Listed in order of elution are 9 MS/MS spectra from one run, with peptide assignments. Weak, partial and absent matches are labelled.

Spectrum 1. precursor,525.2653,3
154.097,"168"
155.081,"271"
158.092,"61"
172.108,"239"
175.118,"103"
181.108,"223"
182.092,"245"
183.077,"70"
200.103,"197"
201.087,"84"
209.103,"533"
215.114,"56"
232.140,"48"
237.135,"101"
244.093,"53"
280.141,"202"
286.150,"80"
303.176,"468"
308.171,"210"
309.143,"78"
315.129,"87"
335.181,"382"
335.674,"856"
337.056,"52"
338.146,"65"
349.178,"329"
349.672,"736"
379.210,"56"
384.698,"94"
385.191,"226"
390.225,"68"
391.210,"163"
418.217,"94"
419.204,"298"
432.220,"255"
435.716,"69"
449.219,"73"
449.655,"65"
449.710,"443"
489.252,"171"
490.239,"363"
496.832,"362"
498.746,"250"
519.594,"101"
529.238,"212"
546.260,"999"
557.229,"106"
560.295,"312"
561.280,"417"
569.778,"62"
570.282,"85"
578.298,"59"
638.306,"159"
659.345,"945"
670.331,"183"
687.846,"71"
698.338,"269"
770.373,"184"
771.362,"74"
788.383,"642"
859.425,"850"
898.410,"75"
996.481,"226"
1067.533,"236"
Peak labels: 175.118 y1; 232.140 y2; 303.176 y3; 432.220 y4; 546.260 y5; 659.345 y6; 788.383 y7; 859.425 y8; 996.481 y9; 498.746 y9(2+); 1067.533 y10; 569.778 y11(2+); 638.306 y12(2+); 687.846 y13(2+); 200.103 b2; 578.298 b6; 158.092 y1-NH3; 215.114 y2-NH3; 286.150 y3-NH3; 529.238 y5-NH3; 770.373 y7-H2O; 771.362 y7-NH3; 182.092 b2-H2O; 183.077 b2-NH3; 418.217 b4-H2O; 419.204 b4-NH3; 489.252 b5-H2O; 490.239 b5-NH3; 560.295 b6-H2O; 561.280 b6-NH3; 698.338 b7-NH3; 349.178 b7-H2O(2+); 349.672 b7-NH3(2+); 384.698 b8-H2O(2+); 385.191 b8-NH3(2+); 898.410 b9-NH3; 449.219 b9-H2O(2+); 449.710 b9-NH3(2+); 172.108 a2; 519.594 prec-NH3(3+); 181.108 internal HA-CO; 201.087 internal AE; 209.103 internal HA; 237.135 internal VH; 244.093 internal NE; 280.141 internal HAA; 308.171 internal AVH; 315.129 internal NEA; 338.146 internal HAE; 379.210 internal AVHA; 570.282 y11(2+)+i
Leading candidate: QAVHAAHAEINEAGR
P(correct): 0.99
Formula: C65H104N24O22
Neutral mass: 1572.774 Da
Peptide ends: one end was not made by the enzyme

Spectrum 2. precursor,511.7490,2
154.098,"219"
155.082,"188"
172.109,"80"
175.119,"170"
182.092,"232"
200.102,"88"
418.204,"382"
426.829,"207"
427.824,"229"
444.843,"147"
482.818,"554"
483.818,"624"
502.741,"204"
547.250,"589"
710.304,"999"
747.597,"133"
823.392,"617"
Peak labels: none made
Leading candidate: no peptide assigned
Neutral mass: 1021.483 Da

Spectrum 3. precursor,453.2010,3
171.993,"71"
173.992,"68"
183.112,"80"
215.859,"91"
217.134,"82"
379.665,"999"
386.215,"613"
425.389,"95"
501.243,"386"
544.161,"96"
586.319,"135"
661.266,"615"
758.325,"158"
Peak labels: 386.215 y4; 501.243 y5; 661.266 y6; 758.325 y7; 379.665 y7(2+)
Leading candidate: FGFTFPC(+57.02)DGPGR
P(correct): 0.90
Formula: C62H84N16O17S
Neutral mass: 1356.581 Da
Peptide ends: one end was not made by the enzyme

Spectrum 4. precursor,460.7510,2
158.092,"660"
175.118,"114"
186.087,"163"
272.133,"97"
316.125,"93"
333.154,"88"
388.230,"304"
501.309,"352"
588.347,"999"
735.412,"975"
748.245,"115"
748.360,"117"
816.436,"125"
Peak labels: 175.118 y1; 388.230 y3; 501.309 y4; 588.347 y5; 735.412 y6; 186.087 b2; 333.154 b3; 272.133 y2-NH3; 316.125 b3-NH3; 158.092 a2
Leading candidate: NAFSLVNR
P(correct): 0.99
Formula: C40H65N13O12
Neutral mass: 919.487 Da
Peptide ends: one end was not made by the enzyme

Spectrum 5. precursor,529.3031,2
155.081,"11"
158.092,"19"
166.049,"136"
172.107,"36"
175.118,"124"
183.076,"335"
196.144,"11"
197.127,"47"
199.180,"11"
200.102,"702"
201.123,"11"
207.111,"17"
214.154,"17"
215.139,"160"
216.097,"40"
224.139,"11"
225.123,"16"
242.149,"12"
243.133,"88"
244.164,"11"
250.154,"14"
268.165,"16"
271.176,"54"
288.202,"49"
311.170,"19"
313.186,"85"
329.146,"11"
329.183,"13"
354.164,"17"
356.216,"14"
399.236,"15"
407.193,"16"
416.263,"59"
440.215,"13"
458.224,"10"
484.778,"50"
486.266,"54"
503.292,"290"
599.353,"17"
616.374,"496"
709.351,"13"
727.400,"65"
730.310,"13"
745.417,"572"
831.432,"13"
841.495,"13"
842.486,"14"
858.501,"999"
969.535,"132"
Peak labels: 288.202 y2; 416.263 y3; 503.292 y4; 616.374 y5; 745.417 y6; 858.501 y7; 200.102 b2; 313.186 b3; 271.176 y2-NH3; 399.236 y3-NH3; 486.266 y4-NH3; 599.353 y5-NH3; 727.400 y6-H2O; 969.535 y8-NH3; 484.778 y8-H2O(2+); 183.076 b2-NH3; 172.107 a2; 201.123 internal LS; 214.154 internal QL-CO; 215.139 internal LE-CO; 216.097 internal SQ; 225.123 internal LE-H2O; 242.149 internal QL; 243.133 internal LE; 311.170 internal LSQ-H2O; 329.183 internal LSQ; 356.216 internal LEL; 458.224 internal ELSQ
Leading candidate: AQLELSQVR(+14.02)
P(correct): 0.60
Neutral mass: 1056.592 Da

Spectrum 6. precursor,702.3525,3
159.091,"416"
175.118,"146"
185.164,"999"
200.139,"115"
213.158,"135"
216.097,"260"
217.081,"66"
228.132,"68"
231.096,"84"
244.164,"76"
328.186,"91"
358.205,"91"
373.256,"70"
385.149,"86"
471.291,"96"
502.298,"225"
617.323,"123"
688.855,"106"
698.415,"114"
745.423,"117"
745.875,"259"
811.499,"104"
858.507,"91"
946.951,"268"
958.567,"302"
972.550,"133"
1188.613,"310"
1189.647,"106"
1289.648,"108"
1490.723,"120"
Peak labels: 175.118 y1; 373.256 y3; 502.298 y4; 617.323 y5; 745.423 y6; 858.507 y7; 972.550 y8; 1188.613 y10; 1289.648 y11; 688.855 y12(2+); 1490.723 y13; 745.875 y13(2+); 946.951 y16(2+); 213.158 b2; 328.186 b3; 185.164 a2; 200.139 internal NL-CO; 217.081 internal DT; 228.132 internal NL; 159.091 Imm-W
Leading candidate: VIDTWNSTSENLKN(+0.98)EVVR
P(correct): 0.99
Formula: C90H145N25O33
Neutral mass: 2104.036 Da

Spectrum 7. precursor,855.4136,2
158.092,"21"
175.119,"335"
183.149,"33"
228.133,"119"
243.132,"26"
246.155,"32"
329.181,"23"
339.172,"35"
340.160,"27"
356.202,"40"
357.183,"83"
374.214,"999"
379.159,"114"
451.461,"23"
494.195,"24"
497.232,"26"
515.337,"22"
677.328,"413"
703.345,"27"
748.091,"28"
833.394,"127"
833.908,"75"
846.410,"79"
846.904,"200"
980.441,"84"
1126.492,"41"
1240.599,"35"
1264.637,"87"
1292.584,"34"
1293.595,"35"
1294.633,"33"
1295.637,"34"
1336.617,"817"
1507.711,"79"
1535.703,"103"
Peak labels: 175.119 y1; 246.155 y2; 374.214 y3; 228.133 b3; 379.159 b4; 703.345 b7; 1336.617 b13; 1535.703 b15; 158.092 y1-NH3; 356.202 y3-H2O; 357.183 y3-NH3; 1507.711 a15; 846.410 prec-H2O(2+); 846.904 prec-NH3(2+)
Leading candidate: GGLEPINFQTAADQAR plus a sodium ion in place of a proton (+21.982 Da), site not determined
P(correct): 0.40
Neutral mass: 1708.813 Da

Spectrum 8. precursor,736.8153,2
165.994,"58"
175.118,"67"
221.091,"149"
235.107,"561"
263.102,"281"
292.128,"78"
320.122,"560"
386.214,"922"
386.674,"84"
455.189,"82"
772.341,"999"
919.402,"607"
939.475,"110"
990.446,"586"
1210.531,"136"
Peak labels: none made
Leading candidate: unassigned
Neutral mass: 1471.616 Da

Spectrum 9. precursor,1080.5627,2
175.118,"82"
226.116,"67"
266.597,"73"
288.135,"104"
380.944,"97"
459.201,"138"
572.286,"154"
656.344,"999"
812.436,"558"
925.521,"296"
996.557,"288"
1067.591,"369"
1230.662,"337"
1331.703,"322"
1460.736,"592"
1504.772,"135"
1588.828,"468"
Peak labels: 175.118 y1; 656.344 y7; 812.436 y9; 925.521 y10; 996.557 y11; 1067.591 y12; 1230.662 y13; 1331.703 y14; 1460.736 y15; 1588.828 y16; 288.135 b2; 459.201 b4; 572.286 b5; 1504.772 b14; 226.116 internal PAG
Leading candidate: C(+71.04)LNGLKETYAALGVPAGNAAR
P(correct): 0.75
Neutral mass: 2159.111 Da

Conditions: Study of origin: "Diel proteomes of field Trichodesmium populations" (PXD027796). Sample conditions: organism: Trichodesmium; material: colonies of mixed morphology; setting: open ocean surface, subtropical Atlantic; extract: SDS protein extract, tryptic digest. Peptides were generated by digestion with trypsin. Data were collected on Q Exactive HF.